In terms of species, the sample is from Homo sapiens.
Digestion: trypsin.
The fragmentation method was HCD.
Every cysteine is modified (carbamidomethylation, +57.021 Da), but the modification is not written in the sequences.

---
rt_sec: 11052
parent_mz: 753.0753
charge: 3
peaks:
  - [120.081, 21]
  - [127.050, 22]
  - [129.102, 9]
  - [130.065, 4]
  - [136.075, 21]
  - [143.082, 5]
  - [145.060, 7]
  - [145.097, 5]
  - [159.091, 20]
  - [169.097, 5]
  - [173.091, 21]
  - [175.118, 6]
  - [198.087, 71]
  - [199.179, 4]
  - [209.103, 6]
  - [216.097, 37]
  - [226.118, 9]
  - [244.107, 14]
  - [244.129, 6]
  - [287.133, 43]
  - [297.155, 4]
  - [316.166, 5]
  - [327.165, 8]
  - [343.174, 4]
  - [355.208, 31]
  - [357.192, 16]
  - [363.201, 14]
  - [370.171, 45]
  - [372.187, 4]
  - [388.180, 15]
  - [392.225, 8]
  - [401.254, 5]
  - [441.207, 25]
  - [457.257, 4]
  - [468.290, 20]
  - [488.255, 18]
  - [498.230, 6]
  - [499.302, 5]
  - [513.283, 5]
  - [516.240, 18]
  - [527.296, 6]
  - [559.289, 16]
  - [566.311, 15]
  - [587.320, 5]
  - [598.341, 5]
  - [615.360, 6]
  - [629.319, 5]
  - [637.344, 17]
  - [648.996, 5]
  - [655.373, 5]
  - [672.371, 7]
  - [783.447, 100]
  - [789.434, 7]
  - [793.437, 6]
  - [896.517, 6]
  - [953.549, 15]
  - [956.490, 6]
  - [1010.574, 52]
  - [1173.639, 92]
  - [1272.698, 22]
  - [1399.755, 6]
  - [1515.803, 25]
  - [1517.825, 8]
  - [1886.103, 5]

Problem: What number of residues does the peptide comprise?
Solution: Length: 22 residues.

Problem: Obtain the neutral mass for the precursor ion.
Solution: Evaluating 3 × (m/z − 1.00728) gives 2256.204 Da.

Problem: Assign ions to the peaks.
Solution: {"355.208": "y3 +HAK", "468.290": "y4 +I", "615.360": "y5 +F", "783.447": "y7 +PA", "392.225": "y7++", "896.517": "y8 +I", "953.549": "y9 +G", "1010.574": "y10 +G", "1173.639": "y11 +Y", "587.320": "y11++", "1272.698": "y12 +V", "1515.803": "y14 +GW", "145.060": "b1 +[Carbamyl]-T", "216.097": "b2 +A", "287.133": "b3 +A", "388.180": "b4 +T", "516.240": "b6 +AG", "629.319": "b7 +I", "129.102": "y1-H2O", "198.087": "b2-H2O", "370.171": "b4-H2O", "441.207": "b5-H2O", "498.230": "b6-H2O", "143.082": "AA internal", "145.097": "AT-CO internal", "169.097": "PA internal", "173.091": "AT internal", "209.103": "HA internal", "226.118": "AAT-H2O internal", "244.107": "GW internal", "244.129": "AAT internal", "316.166": "PAF internal", "343.174": "GWV internal", "357.192": "IGW internal", "637.344": "PAFIHA internal", "120.081": "immonium F", "136.075": "immonium Y", "159.091": "immonium W"}

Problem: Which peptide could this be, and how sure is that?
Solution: [Carbamyl]-TAATAGIIGWVYGGIPAFIHAK - 99%

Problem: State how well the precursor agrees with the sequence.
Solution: The m/z calculates to 753.0758, so the error is -0.6 ppm.

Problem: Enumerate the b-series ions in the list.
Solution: b1, b2, b3, b4, b6 and b7.

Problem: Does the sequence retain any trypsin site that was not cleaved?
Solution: None were missed.